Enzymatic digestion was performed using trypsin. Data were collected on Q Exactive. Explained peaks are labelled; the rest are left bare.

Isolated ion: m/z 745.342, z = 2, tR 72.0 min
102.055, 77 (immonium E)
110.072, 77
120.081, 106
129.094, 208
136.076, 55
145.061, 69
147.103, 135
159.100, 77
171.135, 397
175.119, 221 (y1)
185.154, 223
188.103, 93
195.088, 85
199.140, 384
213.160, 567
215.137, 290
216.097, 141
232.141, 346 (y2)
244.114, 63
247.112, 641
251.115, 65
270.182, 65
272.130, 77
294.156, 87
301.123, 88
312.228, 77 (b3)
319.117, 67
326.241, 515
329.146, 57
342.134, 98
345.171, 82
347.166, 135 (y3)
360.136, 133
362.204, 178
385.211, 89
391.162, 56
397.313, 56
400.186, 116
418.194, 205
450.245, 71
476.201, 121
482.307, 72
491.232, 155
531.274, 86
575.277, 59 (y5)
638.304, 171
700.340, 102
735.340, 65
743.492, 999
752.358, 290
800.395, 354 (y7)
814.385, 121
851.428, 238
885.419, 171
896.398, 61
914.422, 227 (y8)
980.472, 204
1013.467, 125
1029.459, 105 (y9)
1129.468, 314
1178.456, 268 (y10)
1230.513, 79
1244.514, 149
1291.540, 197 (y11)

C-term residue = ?
R, that is, arginine.

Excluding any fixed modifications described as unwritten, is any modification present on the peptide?
Yes, list methylthio (MMTS) blocking on C4 and deamidation on N11.

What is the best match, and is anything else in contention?
VVIC(+45.99)DNPQVEN(+0.98)GR (0.99)

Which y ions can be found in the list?
y1, y2, y3, y5, y7, y8, y9, y10 and y11.